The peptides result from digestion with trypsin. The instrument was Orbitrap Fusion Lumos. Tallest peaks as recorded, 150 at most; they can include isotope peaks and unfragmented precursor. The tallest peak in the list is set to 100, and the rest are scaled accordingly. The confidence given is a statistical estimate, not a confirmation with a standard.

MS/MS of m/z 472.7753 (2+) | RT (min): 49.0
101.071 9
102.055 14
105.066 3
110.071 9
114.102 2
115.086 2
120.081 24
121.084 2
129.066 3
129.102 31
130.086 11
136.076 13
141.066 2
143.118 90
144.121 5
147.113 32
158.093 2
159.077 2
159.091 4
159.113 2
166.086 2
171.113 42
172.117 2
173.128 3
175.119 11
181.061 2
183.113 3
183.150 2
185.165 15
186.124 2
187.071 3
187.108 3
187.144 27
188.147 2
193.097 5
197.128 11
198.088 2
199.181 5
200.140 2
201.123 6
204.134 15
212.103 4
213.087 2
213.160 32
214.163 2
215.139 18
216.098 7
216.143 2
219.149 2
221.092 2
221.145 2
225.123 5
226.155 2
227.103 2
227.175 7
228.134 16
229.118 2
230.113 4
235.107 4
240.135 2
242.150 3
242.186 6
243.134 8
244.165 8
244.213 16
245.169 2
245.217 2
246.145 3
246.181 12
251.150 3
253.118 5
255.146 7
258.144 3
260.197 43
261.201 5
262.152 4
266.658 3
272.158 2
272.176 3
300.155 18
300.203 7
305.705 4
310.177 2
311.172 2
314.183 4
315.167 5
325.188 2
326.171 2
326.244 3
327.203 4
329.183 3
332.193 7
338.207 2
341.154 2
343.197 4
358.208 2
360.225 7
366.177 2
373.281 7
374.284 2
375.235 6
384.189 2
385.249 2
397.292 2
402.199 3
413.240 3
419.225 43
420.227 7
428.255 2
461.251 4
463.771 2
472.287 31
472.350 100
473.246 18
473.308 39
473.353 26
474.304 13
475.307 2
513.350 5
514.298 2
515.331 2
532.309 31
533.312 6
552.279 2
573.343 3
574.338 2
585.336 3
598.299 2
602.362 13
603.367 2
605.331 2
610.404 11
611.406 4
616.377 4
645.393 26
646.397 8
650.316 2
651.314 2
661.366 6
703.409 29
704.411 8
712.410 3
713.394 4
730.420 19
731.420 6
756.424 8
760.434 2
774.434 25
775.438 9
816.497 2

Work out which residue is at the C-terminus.
K (lysine).

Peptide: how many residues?
The peptide is 9 residues long.

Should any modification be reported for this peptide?
No modification to report.

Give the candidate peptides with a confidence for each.
GLELISQGK 0.99

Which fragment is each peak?
147.113 (y1); 204.134 (y2); 332.193 (y3); 419.225 (y4); 532.309 (y5); 266.658 (y5++); 645.393 (y6); 774.434 (y7); 171.113 (b2); 300.155 (b3); 413.240 (b4); 129.102 (y1-H2O); 130.086 (y1-NH3); 186.124 (y2-H2O); 187.108 (y2-NH3); 314.183 (y3-H2O); 315.167 (y3-NH3); 402.199 (y4-NH3); 514.298 (y5-H2O); 258.144 (y5-NH3++); 756.424 (y7-H2O); 143.118 (a2); 272.158 (a3); 463.771 (precursor-H2O++); 101.071 (imm Q); 102.055 (imm E); 144.121 (a2 iso1); 172.117 (b2 iso1); 420.227 (y4 iso1); 533.312 (y5 iso1); 646.397 (y6 iso1); 775.438 (y7 iso1)
Looks chimeric with: TLNTLNLR [z=2] - 175.119 (y1); 215.139 (b2); 329.183 (b3); 515.331 (y4); 616.377 (y5); 730.420 (y6)